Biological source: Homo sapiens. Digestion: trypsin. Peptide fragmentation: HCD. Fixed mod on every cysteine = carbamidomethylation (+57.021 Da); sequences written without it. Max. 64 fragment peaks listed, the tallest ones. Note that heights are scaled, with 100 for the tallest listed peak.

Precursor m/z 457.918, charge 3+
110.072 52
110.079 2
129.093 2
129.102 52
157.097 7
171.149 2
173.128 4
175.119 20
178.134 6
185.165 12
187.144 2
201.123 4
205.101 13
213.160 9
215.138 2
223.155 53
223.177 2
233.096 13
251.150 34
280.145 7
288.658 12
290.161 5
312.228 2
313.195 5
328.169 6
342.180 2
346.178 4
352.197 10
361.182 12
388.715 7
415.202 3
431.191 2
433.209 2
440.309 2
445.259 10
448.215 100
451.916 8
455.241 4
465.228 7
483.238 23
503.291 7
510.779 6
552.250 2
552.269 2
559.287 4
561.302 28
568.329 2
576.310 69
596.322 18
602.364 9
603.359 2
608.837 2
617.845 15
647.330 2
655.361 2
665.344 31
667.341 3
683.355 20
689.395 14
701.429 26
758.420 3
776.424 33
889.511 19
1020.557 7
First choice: HITMLSIKSGER
ID confidence: very strong, 99%
Runners-up: n/a
Mods: none
Calculated monoisotopic mass: 1370.7340 Da
Intensity explained: 81%
Protein: CUB domain-containing protein 1 (CDCP1, Q9H5V8)
Position in protein: 64-75
Protein's organism: Homo sapiens
Neutral mass: 1370.732 Da
Explained peaks:
110.072 52 imm. H
110.079 2 unassigned
129.093 2 unassigned
129.102 52 unassigned
157.097 7 unassigned
171.149 2 unassigned
173.128 4 LS-CO internal
175.119 20 y1
178.134 6 unassigned
185.165 12 unassigned
187.144 2 IT-CO internal
201.123 4 LS internal
205.101 13 TM-CO internal
213.160 9 unassigned
215.138 2 IT internal
223.155 53 a2
223.177 2 unassigned
233.096 13 TM internal
251.150 34 b2
280.145 7 y5-NH3^2+
288.658 12 y5^2+
290.161 5 unassigned
312.228 2 unassigned
313.195 5 unassigned
328.169 6 ITM-H2O internal
342.180 2 b6^2+
346.178 4 ITM internal
352.197 10 b3
361.182 12 y3
388.715 7 y7^2+
415.202 3 unassigned
431.191 2 y4-NH3
433.209 2 TMLS internal
440.309 2 unassigned
445.259 10 y8^2+
448.215 100 y4
451.916 8 parent-H2O^3+
455.241 4 a4
465.228 7 b4-H2O
483.238 23 b4
503.291 7 unassigned
510.779 6 y9^2+
552.250 2 unassigned
552.269 2 unassigned
559.287 4 y5-NH3
561.302 28 y10^2+
568.329 2 a5
576.310 69 y5
596.322 18 b5
602.364 9 unassigned
603.359 2 unassigned
608.837 2 y11-H2O^2+
617.845 15 y11^2+
647.330 2 unassigned
655.361 2 a6
665.344 31 b6-H2O
667.341 3 unassigned
683.355 20 b6
689.395 14 y6
701.429 26 unassigned
758.420 3 y7-H2O
776.424 33 y7
889.511 19 y8
1020.557 7 y9